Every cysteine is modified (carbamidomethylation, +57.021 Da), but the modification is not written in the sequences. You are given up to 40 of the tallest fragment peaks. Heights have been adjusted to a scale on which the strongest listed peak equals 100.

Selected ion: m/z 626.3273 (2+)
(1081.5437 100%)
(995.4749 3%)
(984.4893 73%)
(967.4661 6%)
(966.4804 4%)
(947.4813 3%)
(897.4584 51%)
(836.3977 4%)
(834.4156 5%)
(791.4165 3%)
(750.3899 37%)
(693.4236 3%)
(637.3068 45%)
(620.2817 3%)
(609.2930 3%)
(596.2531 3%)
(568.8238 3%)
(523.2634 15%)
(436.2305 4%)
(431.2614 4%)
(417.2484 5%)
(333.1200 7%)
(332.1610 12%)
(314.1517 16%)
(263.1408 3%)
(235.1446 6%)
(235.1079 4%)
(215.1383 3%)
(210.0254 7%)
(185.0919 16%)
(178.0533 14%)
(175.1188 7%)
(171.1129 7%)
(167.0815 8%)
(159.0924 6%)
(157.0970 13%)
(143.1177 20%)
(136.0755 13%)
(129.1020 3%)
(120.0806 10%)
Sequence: AVPSFLNSFNR (very high)
Chemical formula: C57H86N16O16
Protein: URB2 ribosome biogenesis 2 homolog (S. cerevisiae) (Urb2, E9Q7L1)
Protein positions: 1388-1398
Organism: Mus musculus
Residues the ladder does not order: A1-V2, F9-N10
Peak labels:
mz,ion
175.1188,y1
436.2305,y3
523.2634,y4
637.3068,y5
750.3899,y6
897.4584,y7
984.4893,y8
1081.5437,y9
171.1129,b2
620.2817,y5-17
966.4804,y8-18
967.4661,y8-17
143.1177,a2
157.0970,internal PS-28
167.0815,internal PS-18
185.0919,internal PS
235.1079,internal SF
314.1517,internal PSF-18
332.1610,internal PSF
120.0806,imm F

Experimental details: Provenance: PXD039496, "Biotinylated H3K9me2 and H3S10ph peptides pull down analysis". This sample is of Mus musculus origin. Experimental condition: strain: EGFP-SSC cell line; material: spermatogonial stem cell lysate; treatment: H3K9me2 peptide bait; time: 48 h differentiation co-culture; extract: biotin-streptavidin peptide pull-down, on-bead digest. Peptides were generated by digestion with trypsin. The instrument used was Orbitrap Fusion Lumos. The software merged each recognised isotope cluster into one peak at charge 1.